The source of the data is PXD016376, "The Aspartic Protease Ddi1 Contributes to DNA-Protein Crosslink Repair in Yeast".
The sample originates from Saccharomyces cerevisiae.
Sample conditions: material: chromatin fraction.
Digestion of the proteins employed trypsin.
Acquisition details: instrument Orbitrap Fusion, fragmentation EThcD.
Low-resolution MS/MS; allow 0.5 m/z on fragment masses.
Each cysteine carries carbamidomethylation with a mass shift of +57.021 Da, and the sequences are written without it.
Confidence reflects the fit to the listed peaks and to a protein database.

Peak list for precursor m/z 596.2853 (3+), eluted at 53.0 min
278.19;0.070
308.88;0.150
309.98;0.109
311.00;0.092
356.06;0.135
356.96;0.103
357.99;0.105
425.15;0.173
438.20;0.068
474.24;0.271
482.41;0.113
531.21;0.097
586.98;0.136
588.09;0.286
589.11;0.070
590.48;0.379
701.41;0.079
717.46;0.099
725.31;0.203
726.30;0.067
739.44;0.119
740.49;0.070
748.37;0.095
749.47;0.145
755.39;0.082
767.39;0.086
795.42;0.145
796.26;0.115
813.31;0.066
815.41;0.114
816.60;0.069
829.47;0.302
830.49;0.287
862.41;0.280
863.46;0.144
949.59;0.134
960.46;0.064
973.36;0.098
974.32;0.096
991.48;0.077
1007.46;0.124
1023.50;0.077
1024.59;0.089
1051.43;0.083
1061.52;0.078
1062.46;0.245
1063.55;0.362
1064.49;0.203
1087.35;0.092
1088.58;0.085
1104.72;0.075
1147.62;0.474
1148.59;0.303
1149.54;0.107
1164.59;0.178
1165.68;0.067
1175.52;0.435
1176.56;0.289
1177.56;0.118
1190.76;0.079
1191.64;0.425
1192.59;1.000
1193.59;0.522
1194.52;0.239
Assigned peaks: 717.46 [y7]; 748.37 [y13²⁺]; 278.19 [z2 +FK]; 474.24 [z4 +VP]; 531.21 [z5 +G]; 701.41 [z7 +IG]; 815.41 [z8 +N]; 1063.55 [z10 +FT]; 425.15 [c3 +EYD]; 588.09 [c4 +Y]; 725.31 [c5 +H]; 973.36 [c7 +FT]; 1087.35 [c8 +N]; 829.47 [c14²⁺ or y14²⁺]; 590.48 [precursor-H2O³⁺]
Best hit: EYDYHFTNIGGVPFK, probability 0.90
PTMs: none | Molecular formula: C85H115N19O24 | Theoretical neutral mass: 1785.8362 Da | Error: -1.2 ppm | Explained intensity: 24% | Bond coverage: 9 of 14 | From protein: BTB/POZ domain-containing protein YLR108C (YLR108C, Q12259) | Species: Saccharomyces cerevisiae